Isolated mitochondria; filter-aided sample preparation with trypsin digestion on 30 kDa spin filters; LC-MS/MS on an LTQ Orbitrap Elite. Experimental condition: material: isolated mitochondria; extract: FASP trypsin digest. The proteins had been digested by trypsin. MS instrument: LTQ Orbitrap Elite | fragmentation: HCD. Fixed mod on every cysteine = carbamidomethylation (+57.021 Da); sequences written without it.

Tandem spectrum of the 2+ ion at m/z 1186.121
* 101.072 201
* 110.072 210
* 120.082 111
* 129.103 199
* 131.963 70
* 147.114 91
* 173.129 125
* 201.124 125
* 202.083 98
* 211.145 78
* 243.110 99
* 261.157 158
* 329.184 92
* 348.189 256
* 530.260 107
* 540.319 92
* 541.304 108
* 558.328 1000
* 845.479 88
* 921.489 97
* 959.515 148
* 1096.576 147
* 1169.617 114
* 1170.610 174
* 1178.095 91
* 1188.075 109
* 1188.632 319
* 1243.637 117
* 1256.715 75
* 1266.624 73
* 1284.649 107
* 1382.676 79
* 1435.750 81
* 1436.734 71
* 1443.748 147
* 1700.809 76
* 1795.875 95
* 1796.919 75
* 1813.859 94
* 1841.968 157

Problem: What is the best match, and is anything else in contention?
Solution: SLQNSPSTISIFHNSSIPLSNK [99%]

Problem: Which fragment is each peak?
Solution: y5 558.328, y3 348.189, imm H 110.072, imm Q 101.072, y1-H2O 129.103, y2 261.157, y17 1841.968, y9 959.515, y13 1443.748, y10 1096.576, a2 173.129, b2 201.124, y11 1243.637, imm F 120.082, y5-NH3 541.304, b5 530.260, QN internal 243.110, NS internal 202.083, y17++ 921.489, b17-H2O 1795.875, b3 329.184, y5-H2O 540.319, y1 147.114, y8 845.479, IP internal 211.145, b16 1700.809

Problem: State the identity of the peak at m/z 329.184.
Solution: m/z: 329.184 | Ion: b3 | Description: the first 3 residues (SLQ), charge 1+

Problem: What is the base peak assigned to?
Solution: The m/z 558.328 peak is y5, meaning the last 5 residues (PLSNK), charge 1+.

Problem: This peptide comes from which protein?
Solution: Uncharacterized protein (CAALFM_C703030WA, G1UAZ9), residues 6 to 27.

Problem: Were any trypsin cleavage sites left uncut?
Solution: Missed sites: 0.